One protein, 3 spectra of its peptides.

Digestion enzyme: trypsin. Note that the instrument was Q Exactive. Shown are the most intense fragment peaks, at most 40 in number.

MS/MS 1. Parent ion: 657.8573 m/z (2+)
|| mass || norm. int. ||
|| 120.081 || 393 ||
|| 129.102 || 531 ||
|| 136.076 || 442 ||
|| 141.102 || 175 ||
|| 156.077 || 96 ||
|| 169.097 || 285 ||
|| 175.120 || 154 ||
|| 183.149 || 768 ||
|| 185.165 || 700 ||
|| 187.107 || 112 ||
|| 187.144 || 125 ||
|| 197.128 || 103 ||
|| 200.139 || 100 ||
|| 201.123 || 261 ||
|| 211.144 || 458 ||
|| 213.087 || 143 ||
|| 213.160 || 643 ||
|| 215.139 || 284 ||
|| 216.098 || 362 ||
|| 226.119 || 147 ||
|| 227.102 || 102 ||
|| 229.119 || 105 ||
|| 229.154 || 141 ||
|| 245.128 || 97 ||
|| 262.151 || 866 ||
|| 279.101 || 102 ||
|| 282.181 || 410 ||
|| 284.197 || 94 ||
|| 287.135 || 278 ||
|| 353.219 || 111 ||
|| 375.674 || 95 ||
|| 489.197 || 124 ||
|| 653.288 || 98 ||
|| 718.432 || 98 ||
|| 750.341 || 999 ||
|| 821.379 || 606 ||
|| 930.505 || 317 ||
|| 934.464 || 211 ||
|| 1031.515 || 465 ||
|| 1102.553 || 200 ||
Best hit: IVAPIAPFEDSR - 99%
What each peak is: 175.120 (y1) | 262.151 (y2) | 653.288 (y5) | 750.341 (y6) | 375.674 (y6^2) | 821.379 (y7) | 934.464 (y8) | 1031.515 (y9) | 1102.553 (y10) | 213.160 (b2) | 284.197 (b3) | 489.197 (y4-NH3) | 185.165 (a2) | 141.102 (AP-CO internal) | 169.097 (AP internal) | 183.149 (PI-CO internal) | 211.144 (PI internal) | 245.128 (PF internal) | 282.181 (API internal) | 353.219 (APIA internal) | 120.081 (immonium F)

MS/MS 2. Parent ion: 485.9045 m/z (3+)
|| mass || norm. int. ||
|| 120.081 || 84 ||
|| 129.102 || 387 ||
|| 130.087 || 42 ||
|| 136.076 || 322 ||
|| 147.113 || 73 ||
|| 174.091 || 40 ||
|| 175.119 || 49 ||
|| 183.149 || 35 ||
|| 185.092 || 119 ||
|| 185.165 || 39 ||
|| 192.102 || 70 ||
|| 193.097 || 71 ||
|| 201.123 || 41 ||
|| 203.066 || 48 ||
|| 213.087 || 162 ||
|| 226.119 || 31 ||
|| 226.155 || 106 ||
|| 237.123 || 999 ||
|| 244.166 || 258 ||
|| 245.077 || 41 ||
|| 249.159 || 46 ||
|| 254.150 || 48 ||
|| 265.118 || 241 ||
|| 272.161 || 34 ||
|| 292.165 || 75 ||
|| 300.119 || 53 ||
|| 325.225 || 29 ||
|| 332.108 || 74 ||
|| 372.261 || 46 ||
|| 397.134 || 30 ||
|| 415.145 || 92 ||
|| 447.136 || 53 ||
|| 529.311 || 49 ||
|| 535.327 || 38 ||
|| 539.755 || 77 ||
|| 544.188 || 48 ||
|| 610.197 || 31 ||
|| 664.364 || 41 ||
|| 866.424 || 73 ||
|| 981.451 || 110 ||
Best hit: TYLPDSDEYKPK - 99%
What each peak is: 147.113 (y1) | 244.166 (y2) | 372.261 (y3) | 535.327 (y4) | 664.364 (y5) | 866.424 (y7) | 981.451 (y8) | 539.755 (y9^2) | 265.118 (b2) | 129.102 (y1-H2O) | 130.087 (y1-NH3) | 226.155 (y2-H2O) | 237.123 (a2) | 185.092 (PD-CO internal) | 203.066 (DS internal) | 213.087 (PD internal) | 245.077 (DE internal) | 292.165 (YK internal) | 300.119 (PDS internal) | 332.108 (SDE internal) | 415.145 (PDSD internal) | 447.136 (DSDE internal) | 544.188 (PDSDE internal) | 136.076 (immonium Y)

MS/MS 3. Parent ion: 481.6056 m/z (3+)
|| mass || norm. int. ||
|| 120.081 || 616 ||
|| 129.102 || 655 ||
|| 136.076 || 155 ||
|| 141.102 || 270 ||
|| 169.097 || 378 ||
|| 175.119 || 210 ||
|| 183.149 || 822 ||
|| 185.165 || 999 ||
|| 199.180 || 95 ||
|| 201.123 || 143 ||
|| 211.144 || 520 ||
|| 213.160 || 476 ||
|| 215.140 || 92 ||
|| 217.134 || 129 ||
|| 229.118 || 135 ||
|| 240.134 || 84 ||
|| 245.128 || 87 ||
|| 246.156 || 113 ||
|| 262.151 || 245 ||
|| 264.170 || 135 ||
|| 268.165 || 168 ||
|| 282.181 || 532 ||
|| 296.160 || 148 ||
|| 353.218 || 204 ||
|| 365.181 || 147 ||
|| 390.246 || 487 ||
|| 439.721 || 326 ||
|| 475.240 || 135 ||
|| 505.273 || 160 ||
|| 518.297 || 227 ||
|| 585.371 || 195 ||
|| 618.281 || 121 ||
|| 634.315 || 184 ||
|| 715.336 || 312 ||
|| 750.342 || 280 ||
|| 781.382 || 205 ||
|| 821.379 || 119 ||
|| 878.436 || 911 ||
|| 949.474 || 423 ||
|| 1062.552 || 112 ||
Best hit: IVAPIAPFEDSRK - 99%
What each peak is: 390.246 (y3) | 505.273 (y4) | 634.315 (y5) | 781.382 (y6) | 878.436 (y7) | 439.721 (y7^2) | 949.474 (y8) | 475.240 (y8^2) | 1062.552 (y9) | 213.160 (b2) | 129.102 (y1-H2O) | 185.165 (a2) | 141.102 (AP-CO internal) | 169.097 (AP internal) | 183.149 (PI-CO internal) | 211.144 (PI internal) | 217.134 (PF-CO internal) | 245.128 (PF internal) | 268.165 (VAP internal) | 282.181 (API internal) | 353.218 (APIA internal) | 120.081 (immonium F)

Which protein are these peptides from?
Sulfate adenylyltransferase (MET3, A0A177E1R8, Alternaria alternata).

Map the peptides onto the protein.
TYLPDSDEYKPK (336-347), IVAPIAPFEDSR (475-486), IVAPIAPFEDSRK (475-487).

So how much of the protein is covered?
25 of 575 residues covered (4%).